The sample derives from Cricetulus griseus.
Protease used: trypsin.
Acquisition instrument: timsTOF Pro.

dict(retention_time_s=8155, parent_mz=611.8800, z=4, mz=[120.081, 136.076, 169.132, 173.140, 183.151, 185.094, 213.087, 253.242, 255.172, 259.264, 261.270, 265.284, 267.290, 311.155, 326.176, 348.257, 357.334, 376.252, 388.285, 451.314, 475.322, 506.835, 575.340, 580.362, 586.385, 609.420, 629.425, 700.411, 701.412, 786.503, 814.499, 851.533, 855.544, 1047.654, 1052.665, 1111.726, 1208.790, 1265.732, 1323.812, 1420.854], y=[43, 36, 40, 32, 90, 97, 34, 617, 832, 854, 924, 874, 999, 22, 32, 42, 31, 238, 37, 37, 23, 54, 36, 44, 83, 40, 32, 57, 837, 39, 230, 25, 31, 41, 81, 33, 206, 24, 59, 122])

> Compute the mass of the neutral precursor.
In daltons, 2443.491, from (m/z − 1.00728) × 4.

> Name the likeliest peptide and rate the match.
1. (+304.21)-APLDIPIPDPVK(+304.21)EK(+304.21) (confidence 99%)

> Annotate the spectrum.
a1 = 348.257 | b1 = 376.252 | y1 = 451.314 | y3(2+) = 506.835 | y2 = 580.362 | b3 = 586.385 | internal PVK(+304.21) = 629.425 | b4 = 701.412 | a5 = 786.503 | b5 = 814.499 | y4 = 1111.726 | y5 = 1208.790 | y6 = 1323.812 | y7 = 1420.854

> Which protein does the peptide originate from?
Proteasome activator complex subunit 1 (Psme1, A0A3L7GR72), residues 59 to 72; it is shared, with other genes numbering 4.

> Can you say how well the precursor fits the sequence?
Against the calculated m/z of 611.8791, the error is +1.5 ppm.

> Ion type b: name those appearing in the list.
b1, b3, b4 and b5.

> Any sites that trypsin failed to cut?
1 altogether: after K12.